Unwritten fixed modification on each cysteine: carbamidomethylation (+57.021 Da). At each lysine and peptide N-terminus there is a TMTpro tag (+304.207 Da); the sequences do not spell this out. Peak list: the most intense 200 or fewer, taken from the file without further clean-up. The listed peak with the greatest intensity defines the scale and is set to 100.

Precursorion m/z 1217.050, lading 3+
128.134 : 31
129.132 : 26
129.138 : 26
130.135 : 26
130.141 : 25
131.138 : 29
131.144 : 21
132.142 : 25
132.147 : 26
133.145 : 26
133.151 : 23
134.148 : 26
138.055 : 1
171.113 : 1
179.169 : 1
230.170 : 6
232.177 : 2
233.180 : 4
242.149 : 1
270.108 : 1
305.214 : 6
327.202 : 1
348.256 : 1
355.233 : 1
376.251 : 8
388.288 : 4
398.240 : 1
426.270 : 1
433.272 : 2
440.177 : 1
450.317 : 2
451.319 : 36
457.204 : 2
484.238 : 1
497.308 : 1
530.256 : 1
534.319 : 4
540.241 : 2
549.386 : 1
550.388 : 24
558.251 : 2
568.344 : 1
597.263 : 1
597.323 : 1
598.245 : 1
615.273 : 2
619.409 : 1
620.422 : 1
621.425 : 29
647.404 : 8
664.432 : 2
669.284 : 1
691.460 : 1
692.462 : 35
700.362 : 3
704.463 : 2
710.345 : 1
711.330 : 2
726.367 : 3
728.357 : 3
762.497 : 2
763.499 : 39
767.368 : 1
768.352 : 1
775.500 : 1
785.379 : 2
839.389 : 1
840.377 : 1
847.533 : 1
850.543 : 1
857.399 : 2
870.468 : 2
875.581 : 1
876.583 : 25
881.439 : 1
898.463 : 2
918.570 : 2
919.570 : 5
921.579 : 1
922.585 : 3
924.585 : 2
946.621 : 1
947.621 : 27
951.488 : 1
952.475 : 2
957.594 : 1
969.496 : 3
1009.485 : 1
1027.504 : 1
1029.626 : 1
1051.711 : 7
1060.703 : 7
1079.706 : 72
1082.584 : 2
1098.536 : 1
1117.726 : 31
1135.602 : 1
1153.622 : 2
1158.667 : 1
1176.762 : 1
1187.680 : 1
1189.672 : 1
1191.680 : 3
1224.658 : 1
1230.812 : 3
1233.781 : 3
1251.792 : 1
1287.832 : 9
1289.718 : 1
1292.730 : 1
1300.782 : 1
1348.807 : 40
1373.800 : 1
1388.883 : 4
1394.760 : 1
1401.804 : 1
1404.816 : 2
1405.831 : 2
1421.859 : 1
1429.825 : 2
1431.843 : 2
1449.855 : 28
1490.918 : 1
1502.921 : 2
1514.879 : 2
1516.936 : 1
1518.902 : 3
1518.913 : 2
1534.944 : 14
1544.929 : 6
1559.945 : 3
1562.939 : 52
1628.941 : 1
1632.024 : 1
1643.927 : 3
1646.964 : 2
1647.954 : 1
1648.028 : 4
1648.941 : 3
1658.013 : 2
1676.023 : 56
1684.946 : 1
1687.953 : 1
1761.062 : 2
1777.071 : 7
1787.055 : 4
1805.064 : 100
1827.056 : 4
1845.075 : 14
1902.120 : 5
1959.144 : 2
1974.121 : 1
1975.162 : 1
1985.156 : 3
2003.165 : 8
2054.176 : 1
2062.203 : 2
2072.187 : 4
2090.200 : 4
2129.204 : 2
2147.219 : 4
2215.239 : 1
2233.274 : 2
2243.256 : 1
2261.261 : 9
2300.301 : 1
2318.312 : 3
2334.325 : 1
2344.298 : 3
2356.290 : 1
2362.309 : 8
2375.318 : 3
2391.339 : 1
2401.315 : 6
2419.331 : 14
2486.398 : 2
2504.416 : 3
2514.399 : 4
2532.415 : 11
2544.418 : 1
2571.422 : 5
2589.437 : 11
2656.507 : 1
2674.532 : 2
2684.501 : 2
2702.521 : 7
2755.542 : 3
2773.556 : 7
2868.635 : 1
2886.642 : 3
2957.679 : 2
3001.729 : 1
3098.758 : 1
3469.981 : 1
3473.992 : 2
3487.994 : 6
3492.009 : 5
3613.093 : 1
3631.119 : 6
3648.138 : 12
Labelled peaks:
mz,ion
451.319,y1
550.388,y2
621.425,y3
692.462,y4
763.499,y5
876.583,y6
947.621,y7
1060.703,y8
1117.726,y9
1230.812,y10
1287.832,y11
1388.883,y12
1502.921,y13
1559.945,y14
1646.964,y15
1845.075,y17
1974.121,y18
376.251,b1
433.272,b2
534.319,b3
647.404,b4
1079.706,b5
1176.762,b6
1233.781,b7
1348.807,b8
1449.855,b9
1562.939,b10
1676.023,b11
1805.064,b12
1902.120,b13
2003.165,b14
2090.200,b15
2147.219,b16
2261.261,b17
2362.309,b18
2419.331,b19
2532.415,b20
2589.437,b21
2702.521,b22
2773.556,b23
2886.642,b24
2957.679,b25
1827.056,y17-H2O
1431.843,b9-H2O
1544.929,b10-H2O
1658.013,b11-H2O
1787.055,b12-H2O
1985.156,b14-H2O
2072.187,b15-H2O
2129.204,b16-H2O
2243.256,b17-H2O
2344.298,b18-H2O
2401.315,b19-H2O
2514.399,b20-H2O
2571.422,b21-H2O
2684.501,b22-H2O
2755.542,b23-H2O
2868.635,b24-H2O
348.256,a1
619.409,a4
1051.711,a5
1421.859,a9
1534.944,a10
1648.028,a11
1777.071,a12
1975.162,a14
2062.203,a15
2233.274,a17
2334.325,a18
2391.339,a19
2504.416,a20
2674.532,a22
171.113,internal GI
242.149,internal GLA
270.108,internal PGD
327.202,internal ALAA
355.233,internal IGLA
457.204,internal PTSGN
484.238,internal PGDTI
558.251,internal PTSGNT
597.323,internal PGDTII
704.463,internal GTLK
305.214,tag ion
128.134,tag reporter
129.132,tag reporter
129.138,tag reporter
130.135,tag reporter
130.141,tag reporter
131.138,tag reporter
131.144,tag reporter
132.142,tag reporter
132.147,tag reporter
133.145,tag reporter
133.151,tag reporter
134.148,tag reporter
1647.954,y15 13C
Best hit: AGTLKPGDTIIEPTSGNTGIGLALAAAVK (confidence 0.99)
Share of listed intensity explained: 86%
Backbone bonds with an ion: 28 of 28
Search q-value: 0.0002
Protein's organism: Rattus norvegicus
Neutral mass: 3648.128 Da

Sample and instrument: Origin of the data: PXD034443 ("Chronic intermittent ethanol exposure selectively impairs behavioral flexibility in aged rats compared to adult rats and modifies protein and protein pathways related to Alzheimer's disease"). The sample was taken from Rattus norvegicus. Conditions of this sample: material: hippocampus; time: aged (70 weeks old at start); tmt mix: ethanol gavage and water gavage rats; fraction: 14. The protease used was trypsin. Acquisition instrument: Q Exactive HF.